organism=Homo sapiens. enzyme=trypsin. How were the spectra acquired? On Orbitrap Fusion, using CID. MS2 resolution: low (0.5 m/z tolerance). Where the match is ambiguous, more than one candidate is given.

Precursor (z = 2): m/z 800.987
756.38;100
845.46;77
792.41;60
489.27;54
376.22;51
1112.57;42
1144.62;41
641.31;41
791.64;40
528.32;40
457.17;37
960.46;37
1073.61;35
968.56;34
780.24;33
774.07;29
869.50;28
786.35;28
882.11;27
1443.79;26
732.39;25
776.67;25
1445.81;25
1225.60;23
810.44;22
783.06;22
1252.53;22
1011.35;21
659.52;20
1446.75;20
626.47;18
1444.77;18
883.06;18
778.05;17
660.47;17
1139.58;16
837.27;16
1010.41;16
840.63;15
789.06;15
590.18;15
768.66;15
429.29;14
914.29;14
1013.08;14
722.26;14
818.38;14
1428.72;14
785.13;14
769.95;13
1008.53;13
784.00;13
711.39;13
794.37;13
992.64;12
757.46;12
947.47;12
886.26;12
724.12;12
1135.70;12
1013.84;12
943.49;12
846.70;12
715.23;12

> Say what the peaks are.
ion	m/z
y1	376.22
y2	489.27
y4	732.39
y5	845.46
y6	960.46
y7	1073.61
y8	1144.62
b2	457.17
b3	528.32
b4	641.31
b5	756.38
b6	869.50
b8	1112.57
b9	1225.60
y6-NH3	943.49
a2	429.29
precursor-H2O 2+	792.41
b5 M+1	757.46

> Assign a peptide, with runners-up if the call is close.
[+229.1629]-NLALDINELK[+229.1629] 0.99

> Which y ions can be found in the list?
y1, y2, y4, y5, y6, y7 and y8.

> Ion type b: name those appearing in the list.
b2, b3, b4, b5, b6, b8 and b9.

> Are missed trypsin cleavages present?
Missed sites: 0.

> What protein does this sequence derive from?
CCR4-NOT transcription complex subunit 1 (CNOT1, A5YKK6), residues 1289 to 1298.